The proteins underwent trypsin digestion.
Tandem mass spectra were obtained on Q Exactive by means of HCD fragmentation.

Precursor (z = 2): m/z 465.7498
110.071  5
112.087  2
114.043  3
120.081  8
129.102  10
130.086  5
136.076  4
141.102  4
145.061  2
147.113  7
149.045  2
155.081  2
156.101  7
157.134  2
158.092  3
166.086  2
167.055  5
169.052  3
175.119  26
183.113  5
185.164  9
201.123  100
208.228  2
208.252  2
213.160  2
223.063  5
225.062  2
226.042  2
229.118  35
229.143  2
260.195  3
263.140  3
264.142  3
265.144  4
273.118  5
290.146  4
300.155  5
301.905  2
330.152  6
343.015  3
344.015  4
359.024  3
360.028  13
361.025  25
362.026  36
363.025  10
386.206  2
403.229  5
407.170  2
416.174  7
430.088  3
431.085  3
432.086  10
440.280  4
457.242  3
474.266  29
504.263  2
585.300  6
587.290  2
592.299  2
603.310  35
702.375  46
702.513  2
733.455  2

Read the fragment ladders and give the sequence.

The uncharged mass of the precursor at m/z 465.7498 (2+) is 929.485 Da.

y ions: C-terminus first, starting mass water plus a proton (19.018):
y1 175.119: +156.101 = R
y2 290.146: +115.027 = D
y3 403.229: +113.083 = L/I
y4 474.266: +71.037 = A
y5 603.310: +129.044 = E
y6 702.375: +99.065 = V
What remains between the final y ion and the whole peptide (MH+)? 228.12 = possibly D + L/I, or E + V (order not shown)

Putting the steps together: [228.12]VEALDR. This is not a full sequence. L stands for leucine or isoleucine, which have the same mass.

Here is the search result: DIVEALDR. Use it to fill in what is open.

- DI: calculated 228.111, observed 228.12
The whole peptide comes to 929.482 Da, against 929.485 measured.

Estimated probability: 99%
Peak assignments:
imm. R-NH3	112.087
y(1)-NH3	158.092
y(1)	175.119
int. IV-CO	185.164
a(2)	201.123
int. IV	213.160
b(2)	229.118
y(2)-NH3	273.118
y(2)	290.146
int. VEA	300.155
y(3)-NH3	386.206
y(3)	403.229
y(4)	474.266
y(5)-H2O	585.300
y(5)	603.310
y(6)	702.375